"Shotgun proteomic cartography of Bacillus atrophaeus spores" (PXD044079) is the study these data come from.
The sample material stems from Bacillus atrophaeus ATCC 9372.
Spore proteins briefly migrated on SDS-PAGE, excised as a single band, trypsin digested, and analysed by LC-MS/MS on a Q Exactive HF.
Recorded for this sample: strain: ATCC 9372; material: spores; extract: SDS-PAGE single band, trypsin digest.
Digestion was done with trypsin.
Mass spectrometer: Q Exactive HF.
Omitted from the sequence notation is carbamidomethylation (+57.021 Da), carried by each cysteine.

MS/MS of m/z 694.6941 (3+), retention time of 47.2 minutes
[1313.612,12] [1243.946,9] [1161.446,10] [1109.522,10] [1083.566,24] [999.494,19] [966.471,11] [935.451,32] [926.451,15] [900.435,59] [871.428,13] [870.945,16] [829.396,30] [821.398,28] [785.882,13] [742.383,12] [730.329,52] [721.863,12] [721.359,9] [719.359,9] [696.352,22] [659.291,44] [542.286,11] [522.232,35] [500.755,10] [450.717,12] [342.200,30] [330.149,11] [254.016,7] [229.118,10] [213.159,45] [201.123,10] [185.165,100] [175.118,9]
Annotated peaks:
185.17,a(2)+
201.12,internal-VE-CO
213.16,b(2)+
229.12,internal-VE
330.15,y(6)++
342.20,b(3)+
450.72,y(9)++
522.23,y(5)+
542.29,b(10)++
659.29,y(6)+
721.36,y(14)++
721.86,y(14)++ isotope
730.33,y(7)+
785.88,y(15)++
821.40,y(16)++
829.40,y(8)+
870.95,y(17)++
900.44,y(9)+
926.45,y(18)-H2O++
935.45,y(18)++
999.49,y(10)+
1083.57,b(10)+
1313.61,y(13)+
First choice: LVEVAEKENAVAVAHGCTGK
How sure: near certain
Not ruled out: none found
Chemical formula: C88H148N26O30S
Monoisotopic mass: 2081.0575 Da
Precursor mass error: +1.4 ppm
Matched intensity: 84%
Neutral mass: 2081.060 Da
Order not shown by the fragments: L1-V2, E8-A10, G16-K20